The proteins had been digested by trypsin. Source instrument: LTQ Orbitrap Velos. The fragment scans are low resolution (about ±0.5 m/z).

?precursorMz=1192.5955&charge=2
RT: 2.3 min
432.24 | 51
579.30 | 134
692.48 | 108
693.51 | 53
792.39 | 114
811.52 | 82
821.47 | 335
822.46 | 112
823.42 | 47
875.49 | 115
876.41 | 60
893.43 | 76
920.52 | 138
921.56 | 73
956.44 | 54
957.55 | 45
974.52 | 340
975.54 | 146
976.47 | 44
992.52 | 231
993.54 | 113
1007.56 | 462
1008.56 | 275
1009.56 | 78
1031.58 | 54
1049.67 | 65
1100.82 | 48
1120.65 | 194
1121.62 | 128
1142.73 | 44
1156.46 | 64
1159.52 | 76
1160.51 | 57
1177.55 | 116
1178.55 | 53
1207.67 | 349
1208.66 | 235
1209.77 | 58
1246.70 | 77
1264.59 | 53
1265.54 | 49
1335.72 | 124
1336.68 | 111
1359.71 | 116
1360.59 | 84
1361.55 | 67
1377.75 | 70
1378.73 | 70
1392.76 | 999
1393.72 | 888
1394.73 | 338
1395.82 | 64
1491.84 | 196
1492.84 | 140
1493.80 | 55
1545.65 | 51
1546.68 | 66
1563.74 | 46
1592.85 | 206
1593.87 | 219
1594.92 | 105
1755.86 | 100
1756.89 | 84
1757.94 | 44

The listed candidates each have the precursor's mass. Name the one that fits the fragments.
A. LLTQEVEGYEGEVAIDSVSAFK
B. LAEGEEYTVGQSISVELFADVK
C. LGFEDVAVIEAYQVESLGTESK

Select B (LAEGEEYTVGQSISVELFADVK).

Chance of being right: 0.99
Marked peaks:
y4	432.24
y5	579.30
y6	692.48
y6 iso1	693.51
b7	792.39
y7	821.47
y7 iso1	822.46
b8-H2O	875.49
b8	893.43
y8	920.52
y8 iso1	921.56
b9-H2O	974.52
b9-H2O iso1	975.54
b9	992.52
b9 iso1	993.54
y9	1007.56
y9 iso1	1008.56
b10-H2O	1031.58
b10	1049.67
y10	1120.65
y10 iso1	1121.62
b11-H2O	1159.52
b11	1177.55
b11 iso1	1178.55
y11	1207.67
y11 iso1	1208.66
b12-H2O	1246.70
b12	1264.59
b12 iso1	1265.54
y12	1335.72
y12 iso1	1336.68
b13-H2O	1359.71
b13	1377.75
b13 iso1	1378.73
y13	1392.76
y13 iso1	1393.72
y14	1491.84
y14 iso1	1492.84
b15-H2O	1545.65
b15-NH3	1546.68
b15	1563.74
y15	1592.85
y15 iso1	1593.87
y16	1755.86
y16 iso1	1756.89